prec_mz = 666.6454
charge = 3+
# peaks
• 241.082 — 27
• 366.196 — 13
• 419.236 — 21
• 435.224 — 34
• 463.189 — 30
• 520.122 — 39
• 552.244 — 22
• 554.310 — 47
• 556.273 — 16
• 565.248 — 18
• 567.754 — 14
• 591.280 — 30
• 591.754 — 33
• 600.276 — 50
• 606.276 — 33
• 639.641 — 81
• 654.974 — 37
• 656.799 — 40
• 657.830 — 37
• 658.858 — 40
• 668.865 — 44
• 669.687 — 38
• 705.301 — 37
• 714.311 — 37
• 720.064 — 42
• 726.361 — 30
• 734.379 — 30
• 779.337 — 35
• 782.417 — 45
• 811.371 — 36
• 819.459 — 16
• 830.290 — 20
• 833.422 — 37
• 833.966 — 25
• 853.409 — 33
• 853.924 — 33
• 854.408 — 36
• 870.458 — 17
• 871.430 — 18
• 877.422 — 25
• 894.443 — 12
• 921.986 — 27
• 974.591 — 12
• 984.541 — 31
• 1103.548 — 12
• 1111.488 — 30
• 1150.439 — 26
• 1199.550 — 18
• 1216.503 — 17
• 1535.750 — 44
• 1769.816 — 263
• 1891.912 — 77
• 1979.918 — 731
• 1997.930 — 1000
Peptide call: EVSM[+15.9949]DDHK[+58.0055]LSLDELHR 0.40
Measured neutral mass: 1996.914 Da
Assignments: [(435.224, "y7(2+)"), (463.189, "b4"), (554.310, "y4"), (565.248, "b9(2+)"), (656.799, "b11-NH3(2+)"), (714.311, "b12-NH3(2+)"), (782.417, "y6"), (830.290, "b7"), (1111.488, "b9-H2O"), (1216.503, "b10"), (1535.750, "y12"), (1769.816, "y14"), (1997.930, "p")]

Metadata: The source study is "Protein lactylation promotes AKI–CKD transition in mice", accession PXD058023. This sample is of Mus musculus origin. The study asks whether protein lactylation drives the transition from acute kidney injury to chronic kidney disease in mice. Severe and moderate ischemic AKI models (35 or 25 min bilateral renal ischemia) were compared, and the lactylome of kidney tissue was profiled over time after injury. Recorded for this sample: material: kidney. The digesting enzyme was trypsin. MS used: timsTOF Pro. Where isotope peaks gave a fragment's charge, it was converted to its singly charged m/z.